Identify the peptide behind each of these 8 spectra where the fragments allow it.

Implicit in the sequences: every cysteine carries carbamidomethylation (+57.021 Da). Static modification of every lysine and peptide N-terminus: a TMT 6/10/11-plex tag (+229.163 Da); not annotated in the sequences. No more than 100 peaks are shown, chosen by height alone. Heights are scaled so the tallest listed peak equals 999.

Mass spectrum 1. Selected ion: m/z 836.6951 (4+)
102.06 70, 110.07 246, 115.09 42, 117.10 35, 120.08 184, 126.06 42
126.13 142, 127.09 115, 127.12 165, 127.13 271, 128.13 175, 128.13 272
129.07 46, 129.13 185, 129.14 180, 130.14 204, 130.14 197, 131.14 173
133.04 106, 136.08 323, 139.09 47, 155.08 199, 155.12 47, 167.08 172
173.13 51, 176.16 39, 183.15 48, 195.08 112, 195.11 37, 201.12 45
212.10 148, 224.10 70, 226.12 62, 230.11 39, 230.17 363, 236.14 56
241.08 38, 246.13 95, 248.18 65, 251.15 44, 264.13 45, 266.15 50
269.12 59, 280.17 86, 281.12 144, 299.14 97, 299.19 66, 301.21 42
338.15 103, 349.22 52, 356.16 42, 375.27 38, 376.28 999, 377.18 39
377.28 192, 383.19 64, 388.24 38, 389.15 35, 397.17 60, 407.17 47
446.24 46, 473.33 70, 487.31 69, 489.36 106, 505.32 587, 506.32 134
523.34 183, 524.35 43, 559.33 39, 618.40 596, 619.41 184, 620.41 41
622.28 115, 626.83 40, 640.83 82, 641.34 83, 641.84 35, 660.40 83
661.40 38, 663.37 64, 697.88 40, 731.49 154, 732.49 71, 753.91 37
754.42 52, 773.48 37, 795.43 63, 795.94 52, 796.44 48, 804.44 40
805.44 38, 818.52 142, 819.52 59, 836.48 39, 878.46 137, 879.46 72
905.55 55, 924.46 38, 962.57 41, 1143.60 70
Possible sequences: no confident match

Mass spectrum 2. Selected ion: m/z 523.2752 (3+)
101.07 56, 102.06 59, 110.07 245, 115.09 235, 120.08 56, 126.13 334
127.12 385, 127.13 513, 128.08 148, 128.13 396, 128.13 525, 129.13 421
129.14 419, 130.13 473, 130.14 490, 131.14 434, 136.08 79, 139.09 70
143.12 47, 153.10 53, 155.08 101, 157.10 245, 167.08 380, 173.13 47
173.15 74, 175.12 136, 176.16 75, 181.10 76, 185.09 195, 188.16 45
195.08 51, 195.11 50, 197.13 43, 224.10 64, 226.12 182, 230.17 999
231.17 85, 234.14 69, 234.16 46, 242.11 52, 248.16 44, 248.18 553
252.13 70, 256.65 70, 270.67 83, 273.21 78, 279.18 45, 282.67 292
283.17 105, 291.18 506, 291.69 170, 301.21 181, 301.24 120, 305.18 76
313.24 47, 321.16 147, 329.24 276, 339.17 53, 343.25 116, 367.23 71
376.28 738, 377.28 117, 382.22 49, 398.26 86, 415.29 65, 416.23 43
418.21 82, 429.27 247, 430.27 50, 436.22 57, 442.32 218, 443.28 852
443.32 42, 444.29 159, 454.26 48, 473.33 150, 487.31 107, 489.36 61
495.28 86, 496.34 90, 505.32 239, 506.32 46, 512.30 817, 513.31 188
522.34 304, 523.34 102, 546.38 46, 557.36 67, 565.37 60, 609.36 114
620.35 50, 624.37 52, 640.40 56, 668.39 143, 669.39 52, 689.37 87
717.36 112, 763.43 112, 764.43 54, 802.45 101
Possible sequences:
1. VNPQIS(ph)DEK (0.99)
What each peak is:
Imm-Q 101.07
Imm-E 102.06
reporter ion 126.13
reporter ion 127.12
reporter ion 127.13
reporter ion 128.13
reporter ion 128.13
reporter ion 129.13
reporter ion 129.14
reporter ion 130.13
reporter ion 130.14
reporter ion 131.14
whole tag 230.17
whole tag isotope 231.17
a(1) 301.24
b(1) 329.24
y(1) 376.28
y(1) isotope 377.28
a(2) 415.29
b(2) 443.28
b(2) isotope 444.29
y(2)-H2O 487.31
y(2) 505.32
y(2) isotope 506.32
y(3) 620.35
a(4) 640.40
b(4) 668.39
b(4) isotope 669.39
y(4)-H3PO4 689.37
y(5)-H3PO4 802.45

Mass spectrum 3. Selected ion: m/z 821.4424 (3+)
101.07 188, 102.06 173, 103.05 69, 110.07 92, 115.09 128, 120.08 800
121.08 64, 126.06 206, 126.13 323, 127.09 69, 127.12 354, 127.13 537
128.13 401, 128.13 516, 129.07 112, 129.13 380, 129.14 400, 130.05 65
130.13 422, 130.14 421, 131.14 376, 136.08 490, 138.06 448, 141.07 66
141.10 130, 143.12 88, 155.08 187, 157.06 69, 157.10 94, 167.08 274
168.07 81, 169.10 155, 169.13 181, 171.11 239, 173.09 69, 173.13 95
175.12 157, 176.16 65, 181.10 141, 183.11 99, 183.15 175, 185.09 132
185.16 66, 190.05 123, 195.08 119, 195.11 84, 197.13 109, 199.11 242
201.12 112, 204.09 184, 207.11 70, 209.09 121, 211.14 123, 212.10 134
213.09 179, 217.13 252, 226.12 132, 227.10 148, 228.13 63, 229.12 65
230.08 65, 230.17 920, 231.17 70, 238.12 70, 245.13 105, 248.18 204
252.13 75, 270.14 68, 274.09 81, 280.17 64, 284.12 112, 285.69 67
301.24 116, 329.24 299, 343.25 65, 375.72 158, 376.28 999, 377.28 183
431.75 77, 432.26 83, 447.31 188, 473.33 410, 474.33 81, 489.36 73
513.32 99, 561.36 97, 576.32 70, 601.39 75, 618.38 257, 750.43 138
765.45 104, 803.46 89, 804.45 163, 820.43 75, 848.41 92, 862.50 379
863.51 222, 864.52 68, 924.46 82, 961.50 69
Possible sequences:
1. VPSPS(ph)ALLVDNPTPFGNAK (0.75)
2. VPS(ph)PSALLVDNPTPFGNAK (0.25)
What each peak is, taking the likeliest candidate:
Imm-F 120.08
Imm-F isotope 121.08
reporter ion 126.13
reporter ion 127.12
reporter ion 127.13
reporter ion 128.13
reporter ion 128.13
reporter ion 129.13
reporter ion 129.14
reporter ion 130.13
reporter ion 130.14
reporter ion 131.14
whole tag 230.17
whole tag isotope 231.17
a(1) 301.24
b(1) 329.24
y(1) 376.28
y(1) isotope 377.28
y(6)²⁺ 431.75
y(2) 447.31
b(3) 513.32
y(3) 561.36
y(4) 618.38
b(6)-H3PO4 750.43
y(5) 765.45
a(6) 820.43
b(6) 848.41
y(6) 862.50
y(6) isotope 863.51
y(6) 2nd isotope 864.52
b(7) 961.50

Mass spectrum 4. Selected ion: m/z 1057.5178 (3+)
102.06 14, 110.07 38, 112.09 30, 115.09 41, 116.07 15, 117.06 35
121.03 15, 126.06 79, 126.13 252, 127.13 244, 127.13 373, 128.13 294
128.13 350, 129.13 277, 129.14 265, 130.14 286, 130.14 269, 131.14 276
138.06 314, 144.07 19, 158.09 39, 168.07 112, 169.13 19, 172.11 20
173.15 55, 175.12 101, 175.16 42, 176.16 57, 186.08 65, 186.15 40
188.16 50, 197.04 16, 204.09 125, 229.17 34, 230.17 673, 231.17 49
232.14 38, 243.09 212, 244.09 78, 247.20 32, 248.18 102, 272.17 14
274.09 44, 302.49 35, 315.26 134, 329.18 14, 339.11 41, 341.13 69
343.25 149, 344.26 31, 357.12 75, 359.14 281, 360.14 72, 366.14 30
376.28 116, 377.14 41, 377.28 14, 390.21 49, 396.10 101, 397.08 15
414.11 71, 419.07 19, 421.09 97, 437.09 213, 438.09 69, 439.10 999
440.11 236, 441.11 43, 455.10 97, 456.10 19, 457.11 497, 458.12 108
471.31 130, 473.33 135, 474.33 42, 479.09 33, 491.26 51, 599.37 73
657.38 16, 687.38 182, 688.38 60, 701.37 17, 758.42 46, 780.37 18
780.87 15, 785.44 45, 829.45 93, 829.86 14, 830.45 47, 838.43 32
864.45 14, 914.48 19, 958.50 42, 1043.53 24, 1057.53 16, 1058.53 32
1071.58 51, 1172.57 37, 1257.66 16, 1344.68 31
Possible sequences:
1. IQQGEEEEKES(ph)SGEIEAAPVTGTGR as its M+1 isotope (0.95)
What each peak is:
Imm-E 102.06
Imm-R-NH3 112.09
reporter ion 126.13
reporter ion 127.13
reporter ion 127.13
reporter ion 128.13
reporter ion 128.13
reporter ion 129.13
reporter ion 129.14
reporter ion 130.14
reporter ion 130.14
reporter ion 131.14
y(1)-NH3 158.09
y(1) 175.12
whole tag 230.17
whole tag isotope 231.17
y(2) 232.14
a(1) 315.26
b(1) 343.25
b(1) isotope 344.26
y(4) 390.21
int ES(ph)SG 441.11
b(2) 471.31
y(5) 491.26
b(3) 599.37
y(7) 687.38
y(7) isotope 688.38
y(8) 758.42
b(5) 785.44
y(9) 829.45
y(9) isotope 830.45
b(11)-H3PO4²⁺ 864.45
b(6) 914.48
y(10) 958.50
y(11) 1071.58
b(8) 1172.57
y(14) 1344.68

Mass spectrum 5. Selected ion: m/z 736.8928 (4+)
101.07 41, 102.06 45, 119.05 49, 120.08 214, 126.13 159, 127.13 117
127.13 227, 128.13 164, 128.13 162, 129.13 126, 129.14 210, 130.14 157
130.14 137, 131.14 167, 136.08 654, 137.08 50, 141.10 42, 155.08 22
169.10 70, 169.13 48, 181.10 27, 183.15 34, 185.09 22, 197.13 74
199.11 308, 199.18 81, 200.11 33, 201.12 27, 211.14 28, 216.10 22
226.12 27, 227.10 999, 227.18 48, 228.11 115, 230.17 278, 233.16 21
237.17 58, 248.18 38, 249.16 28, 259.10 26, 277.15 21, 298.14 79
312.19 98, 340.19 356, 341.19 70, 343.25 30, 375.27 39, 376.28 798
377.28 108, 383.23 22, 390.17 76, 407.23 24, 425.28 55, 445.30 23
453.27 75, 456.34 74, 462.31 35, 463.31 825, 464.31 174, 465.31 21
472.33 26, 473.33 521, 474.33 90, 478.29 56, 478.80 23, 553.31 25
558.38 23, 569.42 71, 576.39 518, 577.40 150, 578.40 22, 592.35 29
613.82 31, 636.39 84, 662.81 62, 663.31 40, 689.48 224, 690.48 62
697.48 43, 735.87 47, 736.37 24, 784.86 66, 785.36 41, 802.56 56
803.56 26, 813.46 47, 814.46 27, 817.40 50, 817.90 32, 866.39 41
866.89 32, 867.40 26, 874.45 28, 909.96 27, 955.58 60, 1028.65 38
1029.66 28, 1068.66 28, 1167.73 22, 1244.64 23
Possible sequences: no reliable match

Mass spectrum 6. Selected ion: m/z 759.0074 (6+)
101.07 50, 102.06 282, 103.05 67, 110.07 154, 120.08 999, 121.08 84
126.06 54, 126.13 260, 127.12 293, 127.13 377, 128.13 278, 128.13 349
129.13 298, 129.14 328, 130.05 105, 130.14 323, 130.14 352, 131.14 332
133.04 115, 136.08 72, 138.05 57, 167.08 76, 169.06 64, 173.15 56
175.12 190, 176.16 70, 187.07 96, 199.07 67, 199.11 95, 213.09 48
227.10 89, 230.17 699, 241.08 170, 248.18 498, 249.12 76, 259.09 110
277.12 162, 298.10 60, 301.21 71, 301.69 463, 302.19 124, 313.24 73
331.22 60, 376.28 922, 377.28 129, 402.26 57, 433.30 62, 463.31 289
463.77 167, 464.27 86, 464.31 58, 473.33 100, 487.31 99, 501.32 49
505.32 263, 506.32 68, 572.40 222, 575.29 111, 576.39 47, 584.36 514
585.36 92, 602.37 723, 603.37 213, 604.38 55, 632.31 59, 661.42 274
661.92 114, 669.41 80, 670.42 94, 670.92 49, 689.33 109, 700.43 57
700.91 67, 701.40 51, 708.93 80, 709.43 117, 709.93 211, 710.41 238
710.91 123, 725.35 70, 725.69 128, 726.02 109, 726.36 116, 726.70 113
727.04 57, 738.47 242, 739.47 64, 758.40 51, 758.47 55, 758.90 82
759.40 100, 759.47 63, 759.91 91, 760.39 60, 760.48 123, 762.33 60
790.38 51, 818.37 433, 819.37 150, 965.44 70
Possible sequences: no confident match

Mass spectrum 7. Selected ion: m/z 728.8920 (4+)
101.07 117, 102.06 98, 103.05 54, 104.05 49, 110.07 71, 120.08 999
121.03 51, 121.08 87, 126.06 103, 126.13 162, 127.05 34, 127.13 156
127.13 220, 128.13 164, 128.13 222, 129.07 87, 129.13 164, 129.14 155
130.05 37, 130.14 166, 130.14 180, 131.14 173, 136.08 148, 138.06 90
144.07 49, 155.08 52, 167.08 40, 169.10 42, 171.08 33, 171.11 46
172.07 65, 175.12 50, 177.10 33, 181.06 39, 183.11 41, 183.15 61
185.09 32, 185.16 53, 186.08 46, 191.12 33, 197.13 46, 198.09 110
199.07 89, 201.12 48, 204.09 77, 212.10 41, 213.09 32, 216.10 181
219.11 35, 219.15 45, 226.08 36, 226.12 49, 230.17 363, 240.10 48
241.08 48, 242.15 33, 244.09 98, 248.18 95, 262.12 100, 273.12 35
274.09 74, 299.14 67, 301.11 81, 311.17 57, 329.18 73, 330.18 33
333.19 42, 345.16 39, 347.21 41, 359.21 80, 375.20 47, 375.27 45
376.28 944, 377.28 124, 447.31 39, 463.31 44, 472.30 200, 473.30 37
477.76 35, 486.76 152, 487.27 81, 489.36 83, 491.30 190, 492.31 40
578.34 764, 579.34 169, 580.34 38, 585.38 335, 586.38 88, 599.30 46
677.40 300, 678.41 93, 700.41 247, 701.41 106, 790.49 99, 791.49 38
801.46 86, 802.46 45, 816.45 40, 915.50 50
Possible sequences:
1. EIIDTNGAGDAFVGGFLSQLVSDK as its M+1 isotope (0.99)
What each peak is:
Imm-Q 101.07
Imm-E 102.06
Imm-F 120.08
Imm-F isotope 121.08
reporter ion 126.13
reporter ion 127.13
reporter ion 127.13
reporter ion 128.13
reporter ion 128.13
int GA 129.07
reporter ion 129.13
reporter ion 129.14
reporter ion 130.14
reporter ion 130.14
reporter ion 131.14
int NG 172.07
int LS-H2O 183.11
int AF-CO 191.12
int TN-H2O 198.09
int LS 201.12
int TN 216.10
int AF 219.11
whole tag 230.17
int QL 242.15
int AGD 244.09
int GGF 262.12
int TNG 273.12
int GAGD 301.11
int LSQ-H2O 311.17
int LSQ 329.18
int LSQ isotope 330.18
b(1) 359.21
int AFVG 375.20
y(1) 376.28
y(1) isotope 377.28
b(2) 472.30
y(2)-H2O 473.30
y(2) 491.30
y(2) isotope 492.31
y(3) 578.34
y(3) isotope 579.34
y(3) 2nd isotope 580.34
b(3) 585.38
b(3) isotope 586.38
y(4) 677.40
y(4) isotope 678.41
b(4) 700.41
b(4) isotope 701.41
y(5) 790.49
y(5) isotope 791.49
b(5) 801.46
b(5) isotope 802.46
b(6) 915.50

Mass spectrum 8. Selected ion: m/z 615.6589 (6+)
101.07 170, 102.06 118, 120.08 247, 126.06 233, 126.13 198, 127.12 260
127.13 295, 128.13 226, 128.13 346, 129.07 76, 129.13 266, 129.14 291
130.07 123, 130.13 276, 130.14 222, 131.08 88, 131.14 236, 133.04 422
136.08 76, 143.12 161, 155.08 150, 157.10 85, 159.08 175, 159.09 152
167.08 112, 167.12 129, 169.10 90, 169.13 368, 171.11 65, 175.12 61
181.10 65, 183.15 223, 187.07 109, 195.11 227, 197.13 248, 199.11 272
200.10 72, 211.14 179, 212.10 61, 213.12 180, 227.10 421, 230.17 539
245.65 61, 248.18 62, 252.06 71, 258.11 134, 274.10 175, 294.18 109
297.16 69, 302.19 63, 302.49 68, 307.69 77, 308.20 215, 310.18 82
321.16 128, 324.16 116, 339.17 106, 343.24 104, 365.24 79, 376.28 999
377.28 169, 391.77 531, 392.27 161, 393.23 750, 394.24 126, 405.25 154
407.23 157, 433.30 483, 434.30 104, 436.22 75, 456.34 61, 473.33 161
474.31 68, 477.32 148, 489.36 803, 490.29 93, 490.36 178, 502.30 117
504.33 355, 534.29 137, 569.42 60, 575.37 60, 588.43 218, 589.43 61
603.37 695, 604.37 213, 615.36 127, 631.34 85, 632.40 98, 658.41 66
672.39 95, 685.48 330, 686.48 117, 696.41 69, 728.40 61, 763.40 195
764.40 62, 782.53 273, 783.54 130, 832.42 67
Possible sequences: unassigned

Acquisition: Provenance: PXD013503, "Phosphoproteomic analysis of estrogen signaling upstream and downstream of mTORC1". Taxonomy: Homo sapiens. The measurements were made on Q Exactive.